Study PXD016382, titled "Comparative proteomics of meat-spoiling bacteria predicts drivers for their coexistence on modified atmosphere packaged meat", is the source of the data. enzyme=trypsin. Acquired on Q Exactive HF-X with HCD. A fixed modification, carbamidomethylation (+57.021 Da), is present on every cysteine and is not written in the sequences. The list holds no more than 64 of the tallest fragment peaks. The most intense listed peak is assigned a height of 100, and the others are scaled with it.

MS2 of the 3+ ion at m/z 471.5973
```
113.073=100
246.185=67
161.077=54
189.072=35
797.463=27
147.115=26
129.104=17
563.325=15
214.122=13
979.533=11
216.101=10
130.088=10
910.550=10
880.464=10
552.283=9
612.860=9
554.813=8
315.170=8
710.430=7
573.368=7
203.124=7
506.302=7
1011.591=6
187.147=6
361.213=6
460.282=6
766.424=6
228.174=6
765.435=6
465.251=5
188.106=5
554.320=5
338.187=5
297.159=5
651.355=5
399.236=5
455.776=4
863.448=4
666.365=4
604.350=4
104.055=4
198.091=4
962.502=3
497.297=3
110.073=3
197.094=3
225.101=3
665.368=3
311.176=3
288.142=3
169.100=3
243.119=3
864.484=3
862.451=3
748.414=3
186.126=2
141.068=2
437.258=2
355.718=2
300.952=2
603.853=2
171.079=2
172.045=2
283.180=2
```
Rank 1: GMVNTISHLVDVK
Assignment confidence: 99%
Modified residues: none | Theoretical neutral mass: 1411.7493 Da | Explained intensity: 67% | Bonds covered: 11 of 12 | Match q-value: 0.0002 | Source protein: Large ribosomal subunit protein uL30 (rpmD, A0A2R7ZU34) | Residues: 45-57 | Organism: Carnobacterium divergens
Matched peaks:
246.185,y2+
161.077,a2+
189.072,b2+
797.463,y7+
147.115,y1+
129.104,y1-H2O+
563.325,y10++
214.122,int(VN)
216.101,int(NT)
130.088,y1-NH3+
910.550,y8+
612.860,y11++
554.813,y10-NH3++
315.170,int(VNT)
710.430,y6+
573.368,y5+
506.302,y9++
1011.591,y9+
361.213,y3+
460.282,y4+
228.174,y2-H2O+
465.251,int(HLVD)
188.106,int(NT-CO)
554.320,y10-H2O++
338.187,int(ISH)
297.159,int(VNT-H2O)
399.236,y7++
455.776,y8++
604.350,y11-NH3++
104.055,imm. M
198.091,int(NT-H2O)
497.297,y9-H2O++
110.073,imm. H
225.101,int(SH)
288.142,b3+
186.126,int(VN-CO)
437.258,int(SHLV)
355.718,y6++
603.853,y11-H2O++